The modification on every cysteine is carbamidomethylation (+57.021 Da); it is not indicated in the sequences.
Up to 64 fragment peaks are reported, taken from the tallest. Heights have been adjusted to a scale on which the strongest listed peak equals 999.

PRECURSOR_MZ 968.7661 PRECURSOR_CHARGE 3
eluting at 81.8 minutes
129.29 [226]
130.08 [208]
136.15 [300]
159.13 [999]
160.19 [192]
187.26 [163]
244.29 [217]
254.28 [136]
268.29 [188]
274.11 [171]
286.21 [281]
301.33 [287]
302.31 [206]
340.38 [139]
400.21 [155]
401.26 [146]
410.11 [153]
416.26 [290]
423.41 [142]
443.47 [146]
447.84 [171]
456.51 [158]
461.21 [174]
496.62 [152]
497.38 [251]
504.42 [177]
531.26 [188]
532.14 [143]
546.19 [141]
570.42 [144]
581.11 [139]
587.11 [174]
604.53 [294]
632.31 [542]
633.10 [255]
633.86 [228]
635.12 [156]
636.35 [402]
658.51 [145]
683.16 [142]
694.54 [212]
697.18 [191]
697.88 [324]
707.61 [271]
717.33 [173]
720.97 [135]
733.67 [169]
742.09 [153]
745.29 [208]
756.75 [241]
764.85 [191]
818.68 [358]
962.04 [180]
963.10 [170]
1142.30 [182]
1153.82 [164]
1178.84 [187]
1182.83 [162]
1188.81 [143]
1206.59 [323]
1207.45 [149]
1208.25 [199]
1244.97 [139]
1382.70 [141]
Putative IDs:
1. DGIHNVEGVAVDWMGDN[+0.9840]LYWTDDGPK [low, 55%]
2. DGIHNVEGVAVDWMGDNLYWTDDGPK at M+1 [very low, 30%]
A deamidated peptide is hard to tell from a heavier isotope of the unmodified one.
Protein: Prolow-density lipoprotein receptor-related protein 1 (Lrp1, Q91ZX7)
Position in protein: 600-625
Neutral mass: 2903.276 Da
Fragment annotation under the best match:
mz,ion
136.15,imm(Y)
159.13,imm(W)
244.29,y(2)
286.21,b(3)
301.33,y(3)
416.26,y(4)
461.21,b(9)++
531.26,y(5)
632.31,y(6)
636.35,b(6)
697.18,b(13)++
756.75,y(13)++
1206.59,b(12)
1207.45,b(12) isotope
1244.97,b(22)++

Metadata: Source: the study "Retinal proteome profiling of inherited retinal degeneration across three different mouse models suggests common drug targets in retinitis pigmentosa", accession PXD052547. Sample source (organism): Mus musculus. Recorded for this sample: material: retina; genotype: RhoP23H/WT heterozygous; health: retinitis pigmentosa model (autosomal dominant). The protein sample was treated with trypsin for digestion. The fragmentation method was HCD, and the measurements were made on Orbitrap Fusion Lumos. The fragment scans are low resolution (about ±0.5 m/z).